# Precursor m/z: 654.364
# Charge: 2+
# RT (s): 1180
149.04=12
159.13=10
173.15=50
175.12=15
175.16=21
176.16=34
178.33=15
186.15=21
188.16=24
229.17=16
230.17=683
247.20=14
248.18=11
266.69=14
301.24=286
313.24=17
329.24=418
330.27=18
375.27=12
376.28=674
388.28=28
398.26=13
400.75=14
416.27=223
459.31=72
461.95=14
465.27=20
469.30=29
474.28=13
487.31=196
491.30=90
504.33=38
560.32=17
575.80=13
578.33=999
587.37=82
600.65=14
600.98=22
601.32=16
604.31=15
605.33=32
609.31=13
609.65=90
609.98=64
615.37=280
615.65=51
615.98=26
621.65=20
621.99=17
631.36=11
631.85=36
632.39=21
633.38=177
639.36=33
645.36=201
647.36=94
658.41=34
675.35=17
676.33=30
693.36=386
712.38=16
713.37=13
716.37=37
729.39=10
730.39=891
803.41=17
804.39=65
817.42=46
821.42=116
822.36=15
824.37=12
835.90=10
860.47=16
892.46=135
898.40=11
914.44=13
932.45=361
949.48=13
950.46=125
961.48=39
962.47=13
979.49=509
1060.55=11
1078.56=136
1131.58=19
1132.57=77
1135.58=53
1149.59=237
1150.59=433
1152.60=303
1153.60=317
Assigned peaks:
230.17  cleaved tag
301.24  a1
329.24  b1
376.28  y1
388.28  a2
398.26  b2-H2O
416.27  b2
459.31  a3
469.30  b3-H2O
474.28  y2-NH3
487.31  b3
491.30  y2
560.32  y3-H2O
578.33  y3
587.37  a4
615.37  b4
645.36  precursor-H2O^2+
675.35  y4-H2O
676.33  y4-NH3
693.36  y4
712.38  b5-H2O
713.37  b5-NH3
730.39  b5
803.41  y5-H2O
804.39  y5-NH3
817.42  b6
821.42  y5
892.46  y6
914.44  b7-H2O
932.45  b7
961.48  y7-H2O
962.47  y7-NH3
979.49  y7
Peptide call: [+229.1629]-VSAQN[+0.9840]SDK[+229.1629] [very strong, 99%]
PTMs: a TMT 6/10/11-plex tag on the N-terminus, deamidation on N5 and a TMT 6/10/11-plex tag on K8 | Chemical formula: C49[13C]8H96N12[15N]2O20 | Calculated monoisotopic mass: 1306.7134 Da | Backbone bonds with an ion: 7 of 7 | Source protein: Nebulin (Neb, A0A571BF58) | Protein positions: 691-698 | Species: Mus musculus | Order not shown by the fragments: none

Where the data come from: Sample species: Mus musculus. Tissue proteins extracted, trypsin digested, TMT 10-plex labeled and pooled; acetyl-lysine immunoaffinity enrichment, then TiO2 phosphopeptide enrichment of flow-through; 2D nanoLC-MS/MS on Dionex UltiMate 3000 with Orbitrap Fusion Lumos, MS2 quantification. Recorded for this sample: strain: C57BL/6J; material: quadriceps muscle; extract: TiO2 phosphopeptide enrichment (acetyl-lysine flow-through); sex: male; mixed groups: young, aged, aged + Corylin, pooled reference. Cleaved with trypsin. Spectra were acquired on Orbitrap Fusion Lumos.